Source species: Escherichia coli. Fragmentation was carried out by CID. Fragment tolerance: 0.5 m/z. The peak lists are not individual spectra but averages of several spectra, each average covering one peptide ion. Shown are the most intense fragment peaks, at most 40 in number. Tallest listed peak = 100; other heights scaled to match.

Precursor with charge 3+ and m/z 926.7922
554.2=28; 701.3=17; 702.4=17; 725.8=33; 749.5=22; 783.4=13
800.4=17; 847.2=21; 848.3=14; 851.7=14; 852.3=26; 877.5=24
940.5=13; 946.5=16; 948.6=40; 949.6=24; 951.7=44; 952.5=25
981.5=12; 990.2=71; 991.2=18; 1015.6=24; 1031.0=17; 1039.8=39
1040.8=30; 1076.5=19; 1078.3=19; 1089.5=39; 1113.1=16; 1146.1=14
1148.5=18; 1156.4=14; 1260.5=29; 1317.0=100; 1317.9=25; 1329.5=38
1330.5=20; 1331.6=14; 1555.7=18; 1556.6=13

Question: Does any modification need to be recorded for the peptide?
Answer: Yes, specifically cyclisation to pyroglutamate on Q1.

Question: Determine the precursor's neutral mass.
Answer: Computed: 2777.355 Da. Method: (m/z − 1.00728) × 3.

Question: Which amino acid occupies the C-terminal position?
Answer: Lysine (K).

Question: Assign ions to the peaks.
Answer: b5 554.2 | b6 701.3 | y12^2 725.8 | y6 749.5 | b7 800.4 | y14^2 847.2 | y22^3 or b15^2 852.3 | y7 877.5 | b9-H2O 940.5 | y16^2 946.5 | y8 948.6 | y8 iso1 949.6 | b17^2 951.7 | y17^2 990.2 | b18^2 1015.6 | y18-NH3^2 or y18-H2O^2 1031.0 | y18^2 1039.8 | y9 1076.5 | b19^2 1089.5 | y19^2 1113.1 | b20^2 1146.1 | y20^2 1148.5 | b22^2 1260.5 | b23^2 1317.0 | b12 1329.5 | b12 iso1 1330.5 | b14 1555.7 | b14 iso1 1556.6

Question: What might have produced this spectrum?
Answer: Q(pyro)LEEAFVSAQKDPEFQAQFNDLLK
Estimated confidence: 0.99